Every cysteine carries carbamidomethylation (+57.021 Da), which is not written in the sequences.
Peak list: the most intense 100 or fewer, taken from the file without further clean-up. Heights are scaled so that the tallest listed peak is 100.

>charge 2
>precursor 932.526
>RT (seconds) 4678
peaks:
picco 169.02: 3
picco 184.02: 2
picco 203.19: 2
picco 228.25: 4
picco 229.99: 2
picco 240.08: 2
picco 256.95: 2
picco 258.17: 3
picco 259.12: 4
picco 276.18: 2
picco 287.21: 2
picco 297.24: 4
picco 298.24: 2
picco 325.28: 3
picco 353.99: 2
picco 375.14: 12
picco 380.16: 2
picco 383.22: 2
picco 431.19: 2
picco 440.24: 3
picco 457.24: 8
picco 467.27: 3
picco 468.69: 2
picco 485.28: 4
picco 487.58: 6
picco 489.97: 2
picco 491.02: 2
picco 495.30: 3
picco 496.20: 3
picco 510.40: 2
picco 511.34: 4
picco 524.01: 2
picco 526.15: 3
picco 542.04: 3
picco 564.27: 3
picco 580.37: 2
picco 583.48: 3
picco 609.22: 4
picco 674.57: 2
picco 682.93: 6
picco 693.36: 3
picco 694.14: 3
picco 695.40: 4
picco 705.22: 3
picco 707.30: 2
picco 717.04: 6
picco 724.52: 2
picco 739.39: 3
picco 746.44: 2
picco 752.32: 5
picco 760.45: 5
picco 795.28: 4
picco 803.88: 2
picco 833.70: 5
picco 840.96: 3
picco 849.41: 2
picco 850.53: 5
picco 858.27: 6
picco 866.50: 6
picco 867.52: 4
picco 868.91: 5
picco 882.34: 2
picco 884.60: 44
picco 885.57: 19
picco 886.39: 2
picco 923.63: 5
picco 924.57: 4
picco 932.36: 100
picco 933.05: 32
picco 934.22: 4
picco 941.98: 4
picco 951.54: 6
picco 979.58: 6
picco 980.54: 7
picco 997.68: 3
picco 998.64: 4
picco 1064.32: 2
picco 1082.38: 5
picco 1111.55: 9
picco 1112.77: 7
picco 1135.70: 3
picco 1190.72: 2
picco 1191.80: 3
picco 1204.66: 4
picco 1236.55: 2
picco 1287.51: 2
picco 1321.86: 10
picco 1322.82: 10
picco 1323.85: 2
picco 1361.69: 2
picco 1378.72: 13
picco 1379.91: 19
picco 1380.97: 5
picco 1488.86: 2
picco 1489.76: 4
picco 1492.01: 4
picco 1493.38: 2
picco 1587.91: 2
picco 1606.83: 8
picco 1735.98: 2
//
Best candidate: KEGGLGPLN(deam)IPLLADVTR (0.95)
Modified residues: deamidation on N9
Calculated monoisotopic mass: 1863.0466 Da
Cleavages seen: 10 of 17
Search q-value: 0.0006
Protein match: Peroxiredoxin-2 (PRDX2, P32119)
Position in protein: 92-109
Order not shown by the fragments: G3-L5, P7-L8, P11-L12, L13-D15, T17-R18
Explained peaks: 240.08 b2-H2O, 259.12 y2-NH3, 276.18 y2, 287.21 a3, 297.24 b3-H2O, 375.14 y3, 457.24 a5, 467.27 b5-H2O, 485.28 b5, 674.57 y6, 724.52 a8, 752.32 b8, 849.41 b9-H2O, 850.53 b9-NH3, 866.50 y8-H2O, 868.91 y17 2+, 884.60 y8, 885.57 y8 13C, 923.63 precursor-H2O 2+, 979.58 y9-H2O, 980.54 b10, 997.68 y9, 1190.72 b12, 1322.82 y12, 1323.85 y12 13C, 1361.69 y13-H2O, 1379.91 y13, 1380.97 y13 13C, 1489.76 b15, 1606.83 y16, 1735.98 y17

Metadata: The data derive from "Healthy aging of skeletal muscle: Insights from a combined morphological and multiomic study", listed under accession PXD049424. The sample material stems from Homo sapiens. Sample details: material: skeletal muscle biopsy; clinical group: healthy (no neuromuscular disorder); extract: whole tissue protein lysate, tryptic digest. Proteins were subjected to digestion with trypsin. Which instrument and fragmentation? Orbitrap Fusion Lumos and HCD. Low-resolution MS/MS; allow 0.5 m/z on fragment masses.